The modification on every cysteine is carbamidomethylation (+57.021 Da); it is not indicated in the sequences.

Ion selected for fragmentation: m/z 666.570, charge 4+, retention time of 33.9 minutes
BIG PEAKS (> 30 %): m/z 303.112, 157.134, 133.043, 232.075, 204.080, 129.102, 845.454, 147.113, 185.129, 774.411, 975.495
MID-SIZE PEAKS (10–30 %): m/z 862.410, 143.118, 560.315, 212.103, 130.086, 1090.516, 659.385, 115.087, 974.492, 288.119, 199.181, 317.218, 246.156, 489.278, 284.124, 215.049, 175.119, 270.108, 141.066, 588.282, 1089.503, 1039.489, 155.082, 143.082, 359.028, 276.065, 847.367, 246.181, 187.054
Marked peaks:
m/z 129.102: y1-18
m/z 130.086: y1-17
m/z 133.043: imm. C(cam)
m/z 147.113: y1
m/z 157.134: a2
m/z 185.129: b2
m/z 246.181: y2
m/z 303.112: internal-ACA
m/z 317.218: y3
m/z 862.410: y7
m/z 975.495: y8
m/z 1039.489: y17^2
m/z 1090.516: y9
Leading candidate: IACAAVDCVKDKNQDLCQQEAVK, very likely
Calculated monoisotopic mass: 2662.2513 Da
Bonds covered: 8 of 22
Source protein: Protein disulfide-isomerase A5 (PDIA5, Q14554)
Species: Homo sapiens
Measured neutral mass: 2662.251 Da

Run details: Taxonomy: Homo sapiens. Proteins were subjected to digestion with trypsin. Fragmented by HCD.